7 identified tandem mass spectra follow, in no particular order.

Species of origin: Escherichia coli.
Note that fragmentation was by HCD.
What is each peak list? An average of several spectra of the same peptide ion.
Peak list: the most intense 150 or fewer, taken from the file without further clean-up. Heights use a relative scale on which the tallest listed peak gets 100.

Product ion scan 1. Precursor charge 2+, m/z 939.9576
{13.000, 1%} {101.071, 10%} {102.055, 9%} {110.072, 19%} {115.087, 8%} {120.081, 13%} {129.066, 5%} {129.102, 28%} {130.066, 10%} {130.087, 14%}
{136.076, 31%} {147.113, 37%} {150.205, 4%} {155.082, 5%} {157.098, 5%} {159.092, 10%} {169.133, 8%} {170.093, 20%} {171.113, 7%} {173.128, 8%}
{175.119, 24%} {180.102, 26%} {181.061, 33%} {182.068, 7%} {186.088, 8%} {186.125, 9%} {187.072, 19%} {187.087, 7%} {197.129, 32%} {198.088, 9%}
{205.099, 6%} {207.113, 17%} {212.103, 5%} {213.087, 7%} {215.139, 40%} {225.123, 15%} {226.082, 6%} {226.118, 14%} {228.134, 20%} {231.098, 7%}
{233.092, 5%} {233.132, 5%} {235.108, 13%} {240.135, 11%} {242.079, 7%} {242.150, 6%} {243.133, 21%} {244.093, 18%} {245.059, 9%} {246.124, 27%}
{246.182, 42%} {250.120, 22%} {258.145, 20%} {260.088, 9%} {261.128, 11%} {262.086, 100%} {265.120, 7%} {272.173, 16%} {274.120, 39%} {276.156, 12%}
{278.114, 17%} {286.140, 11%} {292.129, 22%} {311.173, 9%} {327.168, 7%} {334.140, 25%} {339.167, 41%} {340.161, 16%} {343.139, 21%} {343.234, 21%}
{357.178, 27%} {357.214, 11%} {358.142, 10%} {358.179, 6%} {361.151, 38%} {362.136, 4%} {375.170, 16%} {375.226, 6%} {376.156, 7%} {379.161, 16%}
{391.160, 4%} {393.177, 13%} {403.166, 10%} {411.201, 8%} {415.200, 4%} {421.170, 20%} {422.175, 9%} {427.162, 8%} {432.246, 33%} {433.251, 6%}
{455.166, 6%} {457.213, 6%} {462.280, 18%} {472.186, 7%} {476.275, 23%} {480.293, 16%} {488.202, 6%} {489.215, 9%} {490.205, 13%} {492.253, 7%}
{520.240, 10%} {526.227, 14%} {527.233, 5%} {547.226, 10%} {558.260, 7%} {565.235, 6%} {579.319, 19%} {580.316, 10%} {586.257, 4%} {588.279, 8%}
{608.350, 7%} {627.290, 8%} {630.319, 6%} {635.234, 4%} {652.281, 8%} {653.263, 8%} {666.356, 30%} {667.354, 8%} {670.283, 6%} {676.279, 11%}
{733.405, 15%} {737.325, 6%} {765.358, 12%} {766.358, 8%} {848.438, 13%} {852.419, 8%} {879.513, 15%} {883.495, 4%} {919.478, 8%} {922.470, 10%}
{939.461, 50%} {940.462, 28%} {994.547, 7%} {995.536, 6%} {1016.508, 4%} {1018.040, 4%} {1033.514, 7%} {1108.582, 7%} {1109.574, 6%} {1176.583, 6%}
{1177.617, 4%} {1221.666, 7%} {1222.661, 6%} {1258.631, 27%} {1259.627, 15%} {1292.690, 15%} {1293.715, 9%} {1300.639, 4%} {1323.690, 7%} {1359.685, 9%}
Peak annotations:
101.071 → immonium Q
102.055 → a1+
129.102 → y1-H2O+
130.087 → y1-NH3+
136.076 → immonium Y
147.113 → y1+
215.139 → a2+
225.123 → b2-H2O+
242.079 → internal DGS-H2O
243.133 → b2+
244.093 → internal ADG
258.145 → y2-H2O+
260.088 → internal DGS
276.156 → y2+
327.168 → internal TPQ
339.167 → b3-H2O+
340.161 → internal PQN
357.178 → b3+
358.142 → internal NADG
358.179 → b3+ isotope
361.151 → internal NYT-H2O
379.161 → internal NYT
411.201 → internal PQNA
476.275 → y4+
492.253 → a4+
520.240 → b4+
526.227 → internal PQNAD
527.233 → internal PQNAD isotope
733.405 → y7+
848.438 → y8+
919.478 → y9+
1016.508 → y10-NH3+
1033.514 → y10+
1258.631 → y12+
1259.627 → y12+ isotope
1359.685 → y13+
Best candidate: ELNYTPQNADGSISIEK
Estimated probability: 0.99
Matched intensity: 29% | Residues the ladder does not order: E1-L2, P6-Q7, G11-I13, S14-I15

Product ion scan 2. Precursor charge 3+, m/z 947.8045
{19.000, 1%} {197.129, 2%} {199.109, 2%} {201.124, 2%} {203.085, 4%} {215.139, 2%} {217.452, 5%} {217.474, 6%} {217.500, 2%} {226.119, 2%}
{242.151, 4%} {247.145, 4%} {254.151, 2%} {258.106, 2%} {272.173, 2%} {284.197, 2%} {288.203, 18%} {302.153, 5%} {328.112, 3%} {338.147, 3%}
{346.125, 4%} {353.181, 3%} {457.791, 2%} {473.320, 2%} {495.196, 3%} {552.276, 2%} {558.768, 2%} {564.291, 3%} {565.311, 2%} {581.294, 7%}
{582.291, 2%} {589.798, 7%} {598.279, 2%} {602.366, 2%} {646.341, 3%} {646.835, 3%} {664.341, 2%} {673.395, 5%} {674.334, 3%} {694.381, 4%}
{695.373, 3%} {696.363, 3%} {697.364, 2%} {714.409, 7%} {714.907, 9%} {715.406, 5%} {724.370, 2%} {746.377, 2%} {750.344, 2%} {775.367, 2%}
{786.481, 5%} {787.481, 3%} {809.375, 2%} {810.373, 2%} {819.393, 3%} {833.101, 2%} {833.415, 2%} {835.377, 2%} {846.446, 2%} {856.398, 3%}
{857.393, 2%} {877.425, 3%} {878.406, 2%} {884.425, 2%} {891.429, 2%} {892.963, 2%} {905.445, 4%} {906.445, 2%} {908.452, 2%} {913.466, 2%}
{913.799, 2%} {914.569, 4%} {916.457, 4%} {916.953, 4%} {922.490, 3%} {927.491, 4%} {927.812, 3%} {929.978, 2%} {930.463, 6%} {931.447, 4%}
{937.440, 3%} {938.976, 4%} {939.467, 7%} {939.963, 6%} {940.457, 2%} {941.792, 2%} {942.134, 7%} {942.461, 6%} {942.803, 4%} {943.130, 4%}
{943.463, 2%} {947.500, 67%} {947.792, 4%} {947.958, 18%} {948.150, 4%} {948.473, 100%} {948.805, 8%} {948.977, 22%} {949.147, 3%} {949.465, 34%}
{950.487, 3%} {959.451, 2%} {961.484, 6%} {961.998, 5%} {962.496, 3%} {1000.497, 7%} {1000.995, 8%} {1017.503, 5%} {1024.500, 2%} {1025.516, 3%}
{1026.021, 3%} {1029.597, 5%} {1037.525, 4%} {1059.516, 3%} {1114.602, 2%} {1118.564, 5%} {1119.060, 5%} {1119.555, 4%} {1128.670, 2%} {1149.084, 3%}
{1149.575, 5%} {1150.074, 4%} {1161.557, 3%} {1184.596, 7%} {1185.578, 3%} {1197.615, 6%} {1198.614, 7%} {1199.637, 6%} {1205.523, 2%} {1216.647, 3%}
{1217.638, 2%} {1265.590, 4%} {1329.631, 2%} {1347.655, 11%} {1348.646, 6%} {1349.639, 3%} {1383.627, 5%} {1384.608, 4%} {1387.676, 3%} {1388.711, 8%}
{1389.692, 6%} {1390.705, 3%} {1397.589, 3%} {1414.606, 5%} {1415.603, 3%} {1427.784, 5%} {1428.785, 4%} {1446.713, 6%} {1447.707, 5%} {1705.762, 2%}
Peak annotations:
258.106 → internal AEG
302.153 → internal MAV
328.112 → b3-H2O+
346.125 → b3+
457.791 → y8++
473.320 → y4+
495.196 → internal HNQD
602.366 → y5+
673.395 → y6+
714.409 → y13++
714.907 → y13++ isotope
715.406 → y13++ 2nd isotope
786.481 → y7+
787.481 → y7+ isotope
892.963 → y16++
914.569 → y8+
941.792 → precursor-H2O+++
942.134 → precursor-NH3+++
942.461 → precursor-NH3+++ isotope
942.803 → precursor-NH3+++ 2nd isotope
943.130 → precursor-NH3+++ 3rd isotope
947.792 → precursor+++
961.484 → y17++
961.998 → y17++ isotope
962.496 → y17++ 2nd isotope
1025.516 → y18++
1026.021 → y18++ isotope
1029.597 → y9+
1118.564 → y19++
1119.060 → y19++ isotope
1119.555 → y19++ 2nd isotope
1128.670 → y10+
1347.655 → y23-H2O++
1397.589 → b11-NH3+
1414.606 → b11+
1415.603 → b11+ isotope
1427.784 → y13+
1428.785 → y13+ isotope
Best candidate: ESEFLWQHNQDPMAVDKLAEGIRK
Estimated probability: 0.99
Matched intensity: 21% | Residues the ladder does not order: E1-E3, F4-L5, N9-D11, P12-A14, G21-K24

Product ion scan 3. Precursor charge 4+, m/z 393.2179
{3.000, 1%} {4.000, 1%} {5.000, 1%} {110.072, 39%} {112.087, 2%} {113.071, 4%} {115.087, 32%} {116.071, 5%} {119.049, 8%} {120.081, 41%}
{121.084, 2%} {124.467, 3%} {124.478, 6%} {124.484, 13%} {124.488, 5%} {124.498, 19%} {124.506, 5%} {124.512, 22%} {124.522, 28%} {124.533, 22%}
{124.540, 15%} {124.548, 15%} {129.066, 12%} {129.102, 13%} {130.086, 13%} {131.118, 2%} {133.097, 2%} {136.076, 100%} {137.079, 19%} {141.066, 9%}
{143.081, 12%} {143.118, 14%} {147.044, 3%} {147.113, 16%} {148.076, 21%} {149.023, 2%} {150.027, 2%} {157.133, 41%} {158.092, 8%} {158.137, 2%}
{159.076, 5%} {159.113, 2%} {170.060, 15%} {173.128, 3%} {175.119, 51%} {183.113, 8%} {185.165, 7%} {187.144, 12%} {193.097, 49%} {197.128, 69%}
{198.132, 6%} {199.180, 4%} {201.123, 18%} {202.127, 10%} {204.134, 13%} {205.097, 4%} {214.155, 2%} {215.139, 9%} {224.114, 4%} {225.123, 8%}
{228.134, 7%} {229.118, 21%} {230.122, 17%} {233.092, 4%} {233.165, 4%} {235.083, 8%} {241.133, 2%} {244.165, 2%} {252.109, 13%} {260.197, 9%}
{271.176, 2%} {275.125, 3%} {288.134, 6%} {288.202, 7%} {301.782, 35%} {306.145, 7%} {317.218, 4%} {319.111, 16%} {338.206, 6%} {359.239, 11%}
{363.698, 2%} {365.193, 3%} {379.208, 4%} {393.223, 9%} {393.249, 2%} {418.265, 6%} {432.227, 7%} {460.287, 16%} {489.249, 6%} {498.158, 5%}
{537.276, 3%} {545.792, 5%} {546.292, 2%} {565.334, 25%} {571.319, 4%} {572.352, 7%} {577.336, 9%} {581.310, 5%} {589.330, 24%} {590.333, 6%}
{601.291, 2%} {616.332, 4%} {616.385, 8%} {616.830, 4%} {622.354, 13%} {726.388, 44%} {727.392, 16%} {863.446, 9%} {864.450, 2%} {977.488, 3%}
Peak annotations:
110.072 → immonium H
112.087 → immonium R-NH3
158.092 → y1-NH3+
175.119 → y1+
197.128 → a2+
198.132 → a2+ isotope
225.123 → b2+
271.176 → y2-NH3+
288.202 → y2+
338.206 → b3+
359.239 → y3+
363.698 → y6++
365.193 → internal LNH
393.223 → precursor++++
432.227 → y7++
460.287 → y4+
489.249 → y8++
537.276 → y9-NH3++
545.792 → y9++
546.292 → y9++ isotope
571.319 → y5-H2O+
581.310 → y10++
589.330 → y5+
590.333 → y5+ isotope
726.388 → y6+
727.392 → y6+ isotope
863.446 → y7+
864.450 → y7+ isotope
977.488 → y8+
Best candidate: E[-18.0106]LLAALNHHETALR
Estimated probability: 0.99
Matched intensity: 28% | Residues the ladder does not order: E1-L2

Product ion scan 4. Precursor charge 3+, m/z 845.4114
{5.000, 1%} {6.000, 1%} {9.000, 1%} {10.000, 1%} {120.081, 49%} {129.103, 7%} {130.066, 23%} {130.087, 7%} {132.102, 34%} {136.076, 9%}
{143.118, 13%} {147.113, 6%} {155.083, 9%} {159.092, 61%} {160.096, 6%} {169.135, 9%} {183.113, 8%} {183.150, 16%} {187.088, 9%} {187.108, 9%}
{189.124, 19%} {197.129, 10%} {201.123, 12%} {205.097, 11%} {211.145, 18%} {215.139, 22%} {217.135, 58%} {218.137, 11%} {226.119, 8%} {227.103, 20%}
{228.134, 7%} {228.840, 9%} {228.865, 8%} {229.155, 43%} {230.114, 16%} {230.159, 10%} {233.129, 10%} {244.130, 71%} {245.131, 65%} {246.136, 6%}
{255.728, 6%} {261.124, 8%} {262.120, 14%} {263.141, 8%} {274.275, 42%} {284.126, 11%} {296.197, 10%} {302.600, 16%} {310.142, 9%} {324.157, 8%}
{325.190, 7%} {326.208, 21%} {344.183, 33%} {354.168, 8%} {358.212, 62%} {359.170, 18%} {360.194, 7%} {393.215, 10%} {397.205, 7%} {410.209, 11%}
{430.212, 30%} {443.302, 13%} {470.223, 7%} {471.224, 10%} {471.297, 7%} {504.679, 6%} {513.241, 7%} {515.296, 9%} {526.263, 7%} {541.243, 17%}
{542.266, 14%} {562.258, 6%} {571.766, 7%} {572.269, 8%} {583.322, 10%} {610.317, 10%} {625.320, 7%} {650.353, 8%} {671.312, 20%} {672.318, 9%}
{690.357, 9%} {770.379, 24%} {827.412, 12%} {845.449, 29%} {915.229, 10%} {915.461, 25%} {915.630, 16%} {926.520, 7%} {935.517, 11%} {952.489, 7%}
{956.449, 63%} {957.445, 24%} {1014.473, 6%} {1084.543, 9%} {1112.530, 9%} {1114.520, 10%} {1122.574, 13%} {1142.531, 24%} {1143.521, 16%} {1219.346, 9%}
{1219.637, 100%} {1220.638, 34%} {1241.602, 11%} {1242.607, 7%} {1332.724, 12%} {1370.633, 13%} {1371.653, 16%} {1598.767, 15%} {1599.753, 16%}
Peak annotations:
120.081 → immonium F
132.102 → y1+
159.092 → immonium W
160.096 → immonium W isotope
189.124 → y2+
228.134 → y3-H2O+
262.120 → internal FGG
393.215 → y4+
470.223 → b9-NH3++
542.266 → b5+
571.766 → b10++
572.269 → b10++ isotope
671.312 → b6+
672.318 → b6+ isotope
770.379 → b7+
827.412 → b8+
956.449 → b9+
957.445 → b9+ isotope
1114.520 → a10+
1142.531 → b10+
1143.521 → b10+ isotope
1241.602 → b11+
1242.607 → b11+ isotope
1370.633 → b12+
1371.653 → b12+ isotope
1598.767 → b14+
1599.753 → b14+ isotope
Best candidate: DRGNVEVGEWVEVEPFN[+0.9840]ALFGGL
Estimated probability: 0.99
Matched intensity: 29% | Residues the ladder does not order: D1-V5, V13-E14, P15-L19, F20-G21

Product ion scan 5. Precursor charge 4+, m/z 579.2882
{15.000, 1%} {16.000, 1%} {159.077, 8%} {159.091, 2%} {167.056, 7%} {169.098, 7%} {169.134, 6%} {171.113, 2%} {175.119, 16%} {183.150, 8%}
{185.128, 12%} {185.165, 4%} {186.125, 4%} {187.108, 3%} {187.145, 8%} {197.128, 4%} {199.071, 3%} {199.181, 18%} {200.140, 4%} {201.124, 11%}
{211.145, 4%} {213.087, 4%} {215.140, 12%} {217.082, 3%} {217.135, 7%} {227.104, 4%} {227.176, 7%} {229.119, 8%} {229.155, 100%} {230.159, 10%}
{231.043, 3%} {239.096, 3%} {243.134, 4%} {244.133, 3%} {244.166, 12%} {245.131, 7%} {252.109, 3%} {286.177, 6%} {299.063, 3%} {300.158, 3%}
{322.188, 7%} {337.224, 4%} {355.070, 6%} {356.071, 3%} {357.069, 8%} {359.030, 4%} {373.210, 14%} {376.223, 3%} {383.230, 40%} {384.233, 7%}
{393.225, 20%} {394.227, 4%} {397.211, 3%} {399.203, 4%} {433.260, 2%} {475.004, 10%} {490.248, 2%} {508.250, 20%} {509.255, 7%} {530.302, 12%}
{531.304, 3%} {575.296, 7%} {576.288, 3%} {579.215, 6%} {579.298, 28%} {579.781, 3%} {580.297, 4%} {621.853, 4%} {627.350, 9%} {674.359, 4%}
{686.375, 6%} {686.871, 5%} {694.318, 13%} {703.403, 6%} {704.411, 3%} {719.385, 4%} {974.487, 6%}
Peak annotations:
175.119 → y1+
215.140 → a2+
243.134 → b2+
322.188 → y2+
393.225 → y3+
394.227 → y3+ isotope
490.248 → y4-H2O+
508.250 → y4+
509.255 → y4+ isotope
694.318 → y6+
Best candidate: ELVHN[+0.9840]VALRVEETEDADAFR
Estimated probability: 0.90
Matched intensity: 16% | Residues the ladder does not order: E1-L2, V3-E14, D15-A16

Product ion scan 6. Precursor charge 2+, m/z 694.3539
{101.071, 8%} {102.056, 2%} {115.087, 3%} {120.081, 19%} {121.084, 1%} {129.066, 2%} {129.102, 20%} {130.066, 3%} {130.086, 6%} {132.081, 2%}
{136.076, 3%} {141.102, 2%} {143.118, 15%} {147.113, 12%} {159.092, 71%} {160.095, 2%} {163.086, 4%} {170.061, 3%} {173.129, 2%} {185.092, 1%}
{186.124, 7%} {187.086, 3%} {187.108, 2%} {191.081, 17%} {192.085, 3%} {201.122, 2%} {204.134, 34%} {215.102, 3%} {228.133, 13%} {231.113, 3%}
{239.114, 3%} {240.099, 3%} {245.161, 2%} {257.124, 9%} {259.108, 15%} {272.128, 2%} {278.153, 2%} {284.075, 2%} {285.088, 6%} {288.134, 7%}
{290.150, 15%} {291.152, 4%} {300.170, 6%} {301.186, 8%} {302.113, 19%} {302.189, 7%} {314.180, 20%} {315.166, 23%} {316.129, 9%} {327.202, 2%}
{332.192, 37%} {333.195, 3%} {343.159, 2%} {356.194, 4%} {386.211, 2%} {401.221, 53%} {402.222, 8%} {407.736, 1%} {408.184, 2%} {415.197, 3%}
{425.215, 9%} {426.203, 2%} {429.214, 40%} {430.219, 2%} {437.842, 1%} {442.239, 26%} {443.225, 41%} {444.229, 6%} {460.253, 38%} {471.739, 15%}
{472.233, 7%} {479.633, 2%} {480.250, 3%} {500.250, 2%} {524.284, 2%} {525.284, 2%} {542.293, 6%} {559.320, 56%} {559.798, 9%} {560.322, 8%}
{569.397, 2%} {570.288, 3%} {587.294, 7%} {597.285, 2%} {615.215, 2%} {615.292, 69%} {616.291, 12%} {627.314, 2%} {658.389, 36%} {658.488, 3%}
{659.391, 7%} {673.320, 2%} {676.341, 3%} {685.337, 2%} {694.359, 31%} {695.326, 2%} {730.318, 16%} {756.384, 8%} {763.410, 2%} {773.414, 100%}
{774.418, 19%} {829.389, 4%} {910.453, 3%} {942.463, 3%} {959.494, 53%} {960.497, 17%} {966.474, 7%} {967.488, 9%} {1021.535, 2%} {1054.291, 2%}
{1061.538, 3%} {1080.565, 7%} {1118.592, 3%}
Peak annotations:
101.071 → immonium Q
120.081 → immonium F
121.084 → immonium F isotope
129.102 → y1-H2O+
130.086 → y1-NH3+
147.113 → y1+
159.092 → immonium W
160.095 → immonium W isotope
186.124 → y2-H2O+
187.108 → y2-NH3+
204.134 → y2+
215.102 → internal DV
228.133 → internal VQ
231.113 → a2+
257.124 → internal QQ
259.108 → b2+
288.134 → a3+
300.170 → internal LW
302.113 → internal WD
314.180 → y3-H2O+
315.166 → y3-NH3+
316.129 → b3+
327.202 → internal VVQ
332.192 → y3+
333.195 → y3+ isotope
356.194 → internal VQQ
401.221 → a4+
402.222 → a4+ isotope
415.197 → internal LWD
429.214 → b4+
430.219 → b4+ isotope
442.239 → y4-H2O+
443.225 → y4-NH3+
444.229 → y4-NH3+ isotope
460.253 → y4+
471.739 → y8-NH3++
472.233 → y8-NH3++ isotope
480.250 → y8++
500.250 → internal WDVV
542.293 → y5-NH3+
559.320 → y5+
560.322 → y5+ isotope
587.294 → a5+
597.285 → b5-H2O+
615.292 → b5+
616.291 → b5+ isotope
658.389 → y6+
659.391 → y6+ isotope
694.359 → precursor++
730.318 → b6+
756.384 → y7-NH3+
773.414 → y7+
774.418 → y7+ isotope
829.389 → b7+
910.453 → b8-H2O+
942.463 → y8-NH3+
959.494 → y8+
960.497 → y8+ isotope
Best candidate: E[-18.0106]FGLWDVVQQGK
Estimated probability: 0.99
Matched intensity: 83% | Residues the ladder does not order: E1-F2

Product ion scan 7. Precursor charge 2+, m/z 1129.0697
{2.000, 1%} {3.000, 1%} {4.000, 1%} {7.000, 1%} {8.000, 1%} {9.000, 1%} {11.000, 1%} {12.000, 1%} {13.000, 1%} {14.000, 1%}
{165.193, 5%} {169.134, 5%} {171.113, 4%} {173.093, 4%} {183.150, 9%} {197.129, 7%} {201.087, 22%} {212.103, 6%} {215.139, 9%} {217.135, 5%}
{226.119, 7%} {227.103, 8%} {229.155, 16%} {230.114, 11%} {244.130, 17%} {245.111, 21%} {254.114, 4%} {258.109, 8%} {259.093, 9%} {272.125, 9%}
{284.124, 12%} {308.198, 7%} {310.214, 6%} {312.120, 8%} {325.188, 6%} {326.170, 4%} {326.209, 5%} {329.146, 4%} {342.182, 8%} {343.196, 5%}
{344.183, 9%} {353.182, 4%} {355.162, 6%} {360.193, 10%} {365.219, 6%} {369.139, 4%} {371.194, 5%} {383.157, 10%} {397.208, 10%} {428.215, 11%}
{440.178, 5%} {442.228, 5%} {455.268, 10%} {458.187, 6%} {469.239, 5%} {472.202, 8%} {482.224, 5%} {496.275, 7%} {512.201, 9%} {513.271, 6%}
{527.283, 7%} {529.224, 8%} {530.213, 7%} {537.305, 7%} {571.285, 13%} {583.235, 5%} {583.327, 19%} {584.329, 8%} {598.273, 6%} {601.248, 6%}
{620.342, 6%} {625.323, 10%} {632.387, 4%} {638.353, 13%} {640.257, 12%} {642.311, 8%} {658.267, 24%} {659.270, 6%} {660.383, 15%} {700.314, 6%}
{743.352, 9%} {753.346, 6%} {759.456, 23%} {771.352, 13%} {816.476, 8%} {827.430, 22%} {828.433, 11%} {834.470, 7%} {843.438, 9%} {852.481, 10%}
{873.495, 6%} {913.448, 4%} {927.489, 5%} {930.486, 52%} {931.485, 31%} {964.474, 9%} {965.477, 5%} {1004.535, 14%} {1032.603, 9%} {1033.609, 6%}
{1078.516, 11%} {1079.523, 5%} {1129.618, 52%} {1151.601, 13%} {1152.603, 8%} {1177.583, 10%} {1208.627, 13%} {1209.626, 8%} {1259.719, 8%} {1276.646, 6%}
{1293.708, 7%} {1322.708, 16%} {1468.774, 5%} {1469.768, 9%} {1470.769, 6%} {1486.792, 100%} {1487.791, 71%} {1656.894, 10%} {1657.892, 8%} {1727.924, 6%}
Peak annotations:
173.093 → a2+
201.087 → b2+
244.130 → a3+
254.114 → b3-H2O+
258.109 → internal EAG
272.125 → b3+
310.214 → internal PLV
371.194 → internal EAGI
383.157 → b4-H2O+
512.201 → b5-H2O+
530.213 → b5+
583.235 → b6-H2O+
601.248 → b6+
640.257 → b7-H2O+
658.267 → b7+
659.270 → b7+ isotope
660.383 → internal PLVVNH
743.352 → a8+
753.346 → b8-H2O+
771.352 → b8+
964.474 → y9+
965.477 → y9+ isotope
1078.516 → y10+
1079.523 → y10+ isotope
1177.583 → y11+
1276.646 → y12+
1469.768 → y14-NH3+
1470.769 → y14-NH3+ isotope
1486.792 → y14+
1487.791 → y14+ isotope
1656.894 → y16+
1657.892 → y16+ isotope
1727.924 → y17+
Best candidate: EAAEEAGIPLVVNHVGGMFGIF
Estimated probability: 0.99
Matched intensity: 37% | Residues the ladder does not order: E1-A2, P9-L10, H14-F22